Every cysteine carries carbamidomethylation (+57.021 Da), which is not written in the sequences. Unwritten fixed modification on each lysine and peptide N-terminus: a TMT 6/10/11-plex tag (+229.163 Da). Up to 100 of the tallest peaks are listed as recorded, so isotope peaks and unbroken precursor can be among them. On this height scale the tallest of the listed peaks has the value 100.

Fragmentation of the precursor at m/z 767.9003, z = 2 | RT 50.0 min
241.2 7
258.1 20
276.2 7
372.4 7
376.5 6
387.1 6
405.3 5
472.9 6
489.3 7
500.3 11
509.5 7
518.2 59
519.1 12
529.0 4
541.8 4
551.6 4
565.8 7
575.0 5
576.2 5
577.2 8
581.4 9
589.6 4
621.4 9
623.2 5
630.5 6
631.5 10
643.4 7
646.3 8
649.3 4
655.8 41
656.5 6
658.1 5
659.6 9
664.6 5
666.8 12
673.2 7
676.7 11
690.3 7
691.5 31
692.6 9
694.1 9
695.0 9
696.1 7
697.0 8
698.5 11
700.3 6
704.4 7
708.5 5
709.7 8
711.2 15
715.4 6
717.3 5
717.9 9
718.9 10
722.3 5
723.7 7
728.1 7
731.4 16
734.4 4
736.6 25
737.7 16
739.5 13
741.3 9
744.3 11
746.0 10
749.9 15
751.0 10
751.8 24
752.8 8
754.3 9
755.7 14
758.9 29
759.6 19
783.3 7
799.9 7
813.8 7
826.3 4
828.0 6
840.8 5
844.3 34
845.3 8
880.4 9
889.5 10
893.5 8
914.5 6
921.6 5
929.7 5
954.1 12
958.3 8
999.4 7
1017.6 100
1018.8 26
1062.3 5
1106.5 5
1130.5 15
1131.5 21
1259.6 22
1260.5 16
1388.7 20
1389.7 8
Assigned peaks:
518.2 → y4
646.3 → y5
844.3 → y7
958.3 → y8
577.2 → b3
691.5 → b4
889.5 → b6
1017.6 → b7
1130.5 → b8
1259.6 → b9
1388.7 → b10
258.1 → y2-H2O
387.1 → y3-H2O
826.3 → y7-H2O
999.4 → b7-H2O
758.9 → precursor-H2O^2+
519.1 → y4 13C
692.6 → b4 13C
845.3 → y7 13C
1018.8 → b7 13C
1260.5 → b9 13C
1389.7 → b10 13C
Sequences that fit:
1) LSFNPTQLEEQ (confidence 0.99)
Modifications: only the fixed ones | Formula: C65[13C]4H108N15[15N]O23 | Calculated monoisotopic mass: 1533.7878 Da | Share of listed intensity explained: 40% | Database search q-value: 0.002

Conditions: Sample species: Homo sapiens. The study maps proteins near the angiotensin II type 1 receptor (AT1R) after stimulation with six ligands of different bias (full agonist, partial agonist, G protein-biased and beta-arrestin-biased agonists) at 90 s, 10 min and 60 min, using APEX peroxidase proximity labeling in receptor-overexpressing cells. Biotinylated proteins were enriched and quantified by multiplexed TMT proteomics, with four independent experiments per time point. Experimental condition: material: cells (streptavidin-enriched proximity-labeled proteins); genotype: doxycycline-inducible AT1R-APEX overexpression; extract: biotin-streptavidin enrichment; method: TMT multiplexed labeling, Orbitrap. Proteolysis: trypsin. How were the ions fragmented? By CID. Low-resolution MS/MS; allow 0.5 m/z on fragment masses.